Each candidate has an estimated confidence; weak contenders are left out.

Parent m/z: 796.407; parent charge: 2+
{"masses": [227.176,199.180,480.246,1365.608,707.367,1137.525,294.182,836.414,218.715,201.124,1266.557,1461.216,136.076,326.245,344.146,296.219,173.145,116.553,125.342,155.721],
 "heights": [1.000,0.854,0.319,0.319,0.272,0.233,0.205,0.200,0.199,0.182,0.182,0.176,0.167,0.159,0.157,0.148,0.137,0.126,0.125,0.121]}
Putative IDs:
- LLVEDWEGAVADFK | 99%
Theoretical neutral mass: 1590.7930 Da; Share of listed intensity explained: 68%; Bond coverage: 7 of 13; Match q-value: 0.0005; Species: Physcomitrium patens; Observed mass: 1590.799 Da
Fragment assignments:
- a(2), 199.180
- b(2), 227.176
- y(2), 294.182
- b(3), 326.245
- int(VED), 344.146
- y(4), 480.246
- y(7), 707.367
- y(8), 836.414
- y(10), 1137.525
- y(11), 1266.557

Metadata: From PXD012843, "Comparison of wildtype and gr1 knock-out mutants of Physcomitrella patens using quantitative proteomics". Taxonomy: Physcomitrium patens. Proteins were cut into peptides with trypsin. For these measurements the instrument was Q Exactive and fragmentation was done by HCD.